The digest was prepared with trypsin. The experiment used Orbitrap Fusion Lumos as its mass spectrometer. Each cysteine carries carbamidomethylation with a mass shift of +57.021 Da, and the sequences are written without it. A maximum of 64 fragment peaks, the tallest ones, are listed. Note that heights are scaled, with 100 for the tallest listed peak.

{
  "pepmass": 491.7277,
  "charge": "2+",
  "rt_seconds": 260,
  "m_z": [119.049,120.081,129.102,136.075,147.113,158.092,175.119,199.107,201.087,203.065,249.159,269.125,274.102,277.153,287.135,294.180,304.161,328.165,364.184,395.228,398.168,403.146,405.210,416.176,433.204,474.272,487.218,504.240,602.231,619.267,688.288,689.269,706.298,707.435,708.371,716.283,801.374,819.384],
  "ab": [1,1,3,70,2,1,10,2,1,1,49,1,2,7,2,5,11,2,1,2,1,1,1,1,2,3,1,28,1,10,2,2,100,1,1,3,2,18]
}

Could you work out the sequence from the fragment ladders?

Converting the precursor at m/z 491.7277 (2+) to neutral mass gives 981.441 Da.

y ladder as read from the C-terminus, with water plus a proton (19.018) as the base:
y1 175.119: +156.101 = R
y2 304.161: +129.042 = E
y3 433.204: +129.043 = E
y4 504.240: +71.036 = A
y5 619.267: +115.027 = D
y6 706.298: +87.031 = S
y7 819.384: +113.086 = L/I
Interval from the last y ion to the full peptide (MH+): 163.06 = Y

b fragments, read from the N-terminus, starting with one proton (1.007):
b2 277.153: +276.146 = a gap consistent with L/I + Y
b3 364.184: +87.031 = S

The spectrum matches YLSDAEER, whose calculated mass is 981.440 Da. The steps do not tell L from I, so the letters chosen there are not shown by the ladders.

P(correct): 99%
Ion assignments: 136.075 = Imm-Y | 158.092 = y1-NH3 | 175.119 = y1 | 201.087 = int(AE) | 203.065 = int(SD) | 249.159 = a2 | 274.102 = int(SDA) | 277.153 = b2 | 287.135 = y2-NH3 | 304.161 = y2 | 364.184 = b3 | 403.146 = int(SDAE) | 416.176 = y3-NH3 | 433.204 = y3 | 487.218 = y4-NH3 | 504.240 = y4 | 619.267 = y5 | 688.288 = y6-H2O | 689.269 = y6-NH3 | 706.298 = y6 | 801.374 = y7-H2O | 819.384 = y7